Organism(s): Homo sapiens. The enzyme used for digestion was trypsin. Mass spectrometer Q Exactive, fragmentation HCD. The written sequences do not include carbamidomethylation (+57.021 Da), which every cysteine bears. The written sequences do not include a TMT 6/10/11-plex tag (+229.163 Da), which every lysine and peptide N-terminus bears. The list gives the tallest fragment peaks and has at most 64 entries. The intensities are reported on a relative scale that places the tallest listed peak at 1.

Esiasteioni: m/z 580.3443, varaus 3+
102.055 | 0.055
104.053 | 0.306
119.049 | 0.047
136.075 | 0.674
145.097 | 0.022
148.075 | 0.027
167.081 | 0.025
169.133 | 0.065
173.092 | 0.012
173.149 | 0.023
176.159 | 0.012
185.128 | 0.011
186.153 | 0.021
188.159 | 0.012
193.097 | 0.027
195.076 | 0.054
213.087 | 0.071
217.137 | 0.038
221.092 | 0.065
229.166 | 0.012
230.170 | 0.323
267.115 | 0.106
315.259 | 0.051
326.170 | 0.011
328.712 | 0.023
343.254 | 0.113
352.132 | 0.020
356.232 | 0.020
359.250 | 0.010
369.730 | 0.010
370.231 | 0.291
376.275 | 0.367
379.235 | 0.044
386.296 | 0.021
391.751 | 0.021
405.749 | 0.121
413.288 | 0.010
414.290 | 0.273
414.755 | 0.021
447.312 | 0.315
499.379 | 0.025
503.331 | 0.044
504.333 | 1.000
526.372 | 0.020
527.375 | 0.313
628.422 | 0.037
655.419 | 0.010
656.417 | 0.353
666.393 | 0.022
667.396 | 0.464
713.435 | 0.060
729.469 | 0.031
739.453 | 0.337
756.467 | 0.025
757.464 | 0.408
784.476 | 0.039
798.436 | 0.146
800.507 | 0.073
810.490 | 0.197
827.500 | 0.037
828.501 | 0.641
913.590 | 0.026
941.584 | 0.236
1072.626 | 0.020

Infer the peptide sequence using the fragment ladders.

Charge 3+ and m/z 580.3443 put the neutral mass of the precursor at 1738.011 Da.

y series, reading in from the C-terminus, initial value water plus a proton (19.018):
y1 376.275: +357.257 = K(+229.16)
y2 447.312: +71.037 = A
y3 504.333: +57.021 = G
y4 667.396: +163.063 = Y
y5 798.436: +131.040 = M
Delta mass, final y ion to intact peptide (MH+): 940.58 = a gap that this step does not resolve

The b ladder begins at 1.007 (a proton) and is read from the N-terminus:
b1 343.254: +342.247 = L/I with the terminal +229.16
b2 414.290: +71.036 = A
b3 527.375: +113.085 = L/I
b4 656.417: +129.042 = E
b5 757.464: +101.047 = T
b6 828.501: +71.037 = A
b7 941.584: +113.083 = L/I
b8 1072.626: +131.042 = M

The peptide in the match is LALETALMYGAK, at 1738.010 Da by calculation. These steps cannot tell L from I.

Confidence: 99%
Fragment matches: 102.055 (E immonium), 104.053 (M immonium), 136.075 (Y immonium), 145.097 (internal TA-CO), 173.092 (internal TA), 185.128 (internal AL), 193.097 (internal YG-CO), 221.092 (internal YG), 230.170 (whole tag), 315.259 (a1), 343.254 (b1), 352.132 (internal MYG), 359.250 (y1-NH3), 376.275 (y1), 386.296 (a2), 414.290 (b2), 447.312 (y2), 499.379 (a3), 504.333 (y3), 527.375 (b3), 628.422 (a4), 656.417 (b4), 667.396 (y4), 729.469 (a5), 739.453 (b5-H2O), 757.464 (b5), 798.436 (y5), 800.507 (a6), 810.490 (b6-H2O), 828.501 (b6), 913.590 (a7), 941.584 (b7), 1072.626 (b8)